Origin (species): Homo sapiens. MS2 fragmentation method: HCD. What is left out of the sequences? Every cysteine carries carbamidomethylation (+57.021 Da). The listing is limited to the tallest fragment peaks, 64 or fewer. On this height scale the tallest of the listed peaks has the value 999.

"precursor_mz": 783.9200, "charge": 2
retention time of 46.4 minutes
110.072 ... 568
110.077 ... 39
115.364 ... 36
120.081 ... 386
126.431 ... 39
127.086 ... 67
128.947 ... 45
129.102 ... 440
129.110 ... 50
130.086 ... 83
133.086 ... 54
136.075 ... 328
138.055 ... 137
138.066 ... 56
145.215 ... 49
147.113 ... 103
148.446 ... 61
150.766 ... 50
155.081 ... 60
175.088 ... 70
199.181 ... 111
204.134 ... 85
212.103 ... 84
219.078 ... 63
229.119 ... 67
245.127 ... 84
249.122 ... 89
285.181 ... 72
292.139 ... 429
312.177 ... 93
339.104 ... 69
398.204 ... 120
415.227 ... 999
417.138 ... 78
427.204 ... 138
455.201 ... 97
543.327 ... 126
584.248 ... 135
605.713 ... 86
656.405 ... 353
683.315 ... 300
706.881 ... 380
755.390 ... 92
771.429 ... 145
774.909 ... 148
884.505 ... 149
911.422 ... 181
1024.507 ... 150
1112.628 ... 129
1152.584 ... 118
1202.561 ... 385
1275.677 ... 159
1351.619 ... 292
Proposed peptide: PGHYEVLDLKPNGK
Estimated probability: 99%
Formula: C71H111N19O21
Theoretical neutral mass: 1565.8202 Da
Labelled peaks: 110.072 (imm H) | 127.086 (a2) | 129.102 (y1-H2O) | 130.086 (y1-NH3) | 136.075 (imm Y) | 147.113 (y1) | 155.081 (b2) | 204.134 (y2) | 212.103 (int(PN)) | 229.119 (int(EV)) | 292.139 (b3) | 398.204 (y4-NH3) | 415.227 (y4) | 455.201 (b4) | 543.327 (y5) | 584.248 (b5) | 656.405 (y6) | 683.315 (b6) | 706.881 (y12++) | 771.429 (y7) | 774.909 (precursor-H2O++) | 884.505 (y8) | 911.422 (b8) | 1024.507 (b9) | 1112.628 (y10) | 1152.584 (b10) | 1275.677 (y11)